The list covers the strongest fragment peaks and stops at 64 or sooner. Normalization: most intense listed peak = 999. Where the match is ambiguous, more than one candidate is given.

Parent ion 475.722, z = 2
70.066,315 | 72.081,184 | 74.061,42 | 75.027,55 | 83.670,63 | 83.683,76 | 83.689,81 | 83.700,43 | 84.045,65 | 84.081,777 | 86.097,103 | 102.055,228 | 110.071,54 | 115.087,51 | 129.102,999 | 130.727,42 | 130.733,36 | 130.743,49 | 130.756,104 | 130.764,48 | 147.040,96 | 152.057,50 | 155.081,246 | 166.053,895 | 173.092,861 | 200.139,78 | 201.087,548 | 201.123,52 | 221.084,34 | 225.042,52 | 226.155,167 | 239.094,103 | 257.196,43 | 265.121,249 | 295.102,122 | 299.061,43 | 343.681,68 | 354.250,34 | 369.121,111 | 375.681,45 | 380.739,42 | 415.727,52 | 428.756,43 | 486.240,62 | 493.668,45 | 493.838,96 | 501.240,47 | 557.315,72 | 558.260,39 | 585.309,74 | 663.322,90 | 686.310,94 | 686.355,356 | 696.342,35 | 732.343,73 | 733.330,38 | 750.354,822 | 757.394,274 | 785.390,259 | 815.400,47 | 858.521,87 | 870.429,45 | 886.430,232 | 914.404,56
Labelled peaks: 166.053 -> y1, 265.121 -> y2, 663.322 -> y6, 750.354 -> y7, 375.681 -> y7^2, 201.087 -> b2, 501.240 -> b5, 558.260 -> b6, 785.390 -> b8, 201.123 -> y2-CH4SO, 686.355 -> y7-CH4SO, 732.343 -> y7-H2O, 733.330 -> y7-NH3, 343.681 -> y7-CH4SO^2, 815.400 -> y8-CH4SO, 173.092 -> a2, 757.394 -> a8, 72.081 -> imm. V, 84.045 -> imm. E-H2O, 102.055 -> imm. E
Best match: AESGRGQVM[+15.9949]
Probability correct: 99%
PTMs: oxidation on M9 | Chemical formula: C36H63N13O15S | Theoretical neutral mass: 949.4287 Da | From protein: Interleukin-32 (IL32, P24001) | Location: 78-86 | Taxon: Homo sapiens | Residues the ladder does not order: A1-E2, G4-R5

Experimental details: Sample source (organism): Homo sapiens. Sample details: material: lung tumor tissue; clinical group: non-small cell lung carcinoma; extract: MHC class I immunoprecipitation (W6/32), eluted peptides. Which protease was used? None; the peptides were measured undigested. Analysis was carried out on orbitrap.